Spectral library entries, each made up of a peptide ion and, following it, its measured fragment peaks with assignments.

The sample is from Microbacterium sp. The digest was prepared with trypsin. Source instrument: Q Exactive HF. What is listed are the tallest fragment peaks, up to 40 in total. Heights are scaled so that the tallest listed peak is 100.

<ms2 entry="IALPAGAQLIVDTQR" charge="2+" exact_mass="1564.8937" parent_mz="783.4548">
<mz>141.10 157.13 169.10 175.12 183.15 185.13 211.14 226.12 253.19 269.16 282.18 297.16 298.21 314.18 353.22 404.23 410.24 425.21 481.28 510.30 519.25 521.27 538.30 618.32 634.85 651.38 691.39 731.40 835.51 844.49 865.48 972.55 1043.59 1100.60 1171.65 1268.70</mz>
<intensity>16 18 20 8 3 68 2 16 8 4 4 19 10 4 2 34 3 17 3 3 14 3 14 32 24 12 8 35 2 29 3 22 12 42 31 100</intensity>
<assignment>"PA-CO internal" "a2" "PA internal" "y1" "LP-CO internal" "b2" "LP internal" "PAG internal" "" "" "ALP internal" "PAGA internal" "b3" "" "ALPA internal" "y3" "" "PAGAQ internal" "" "" "y4" "" "PAGAQL internal" "y5" "y12^2" "" "y13^2" "y6" "b9" "y7" "" "y8" "y9" "y10" "y11" "y12"</assignment>
</ms2>
Conf.: confident, 99%

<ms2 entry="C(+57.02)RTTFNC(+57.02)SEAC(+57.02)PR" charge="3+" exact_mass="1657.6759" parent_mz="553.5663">
<mz>120.08 129.10 132.08 133.04 175.12 212.37 255.14 272.17 432.20 503.24 519.23 632.28 638.31 666.30 719.32 780.34 879.35</mz>
<intensity>100 32 9 57 15 19 43 50 42 98 52 85 14 54 82 47 14</intensity>
<assignment>"imm. F" "" "" "a1" "y1" "" "y2-NH3" "y2" "y3" "y4" "b4" "y5" "a5" "b5" "y6" "b6" "y7"</assignment>
</ms2>
Conf.: confident, 99%

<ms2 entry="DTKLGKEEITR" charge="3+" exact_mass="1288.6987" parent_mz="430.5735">
<mz>98.98 102.06 110.07 126.06 129.10 144.07 158.09 171.08 175.12 186.12 189.09 195.11 197.17 208.95 212.14 217.08 230.15 240.13 242.19 259.14 276.17 283.14 299.21 389.25 410.24 416.73 427.30 428.25 440.25 458.26 473.27 500.28 515.28 518.29 537.32 629.33 647.34 775.43 832.45 945.53</mz>
<intensity>4 5 3 4 100 18 2 3 14 12 21 2 2 2 2 6 4 2 1 3 17 1 2 18 2 9 5 3 4 4 11 4 2 21 10 4 28 3 13 5</intensity>
<assignment>"" "imm. E" "" "" "" "" "y1-NH3" "" "y1" "y3-H2O^2" "a2" "" "" "" "TK-H2O internal" "b2" "TK internal" "" "KL internal" "y2-NH3" "y2" "" "KLG internal" "y3" "" "y7^2" "KLGK internal" "LGKE internal" "b4-H2O" "b4" "y8^2" "y4-H2O" "b5" "y4" "y9^2" "y5-H2O" "y5" "y6" "y7" "y8"</assignment>
</ms2>
Conf.: confident, 99%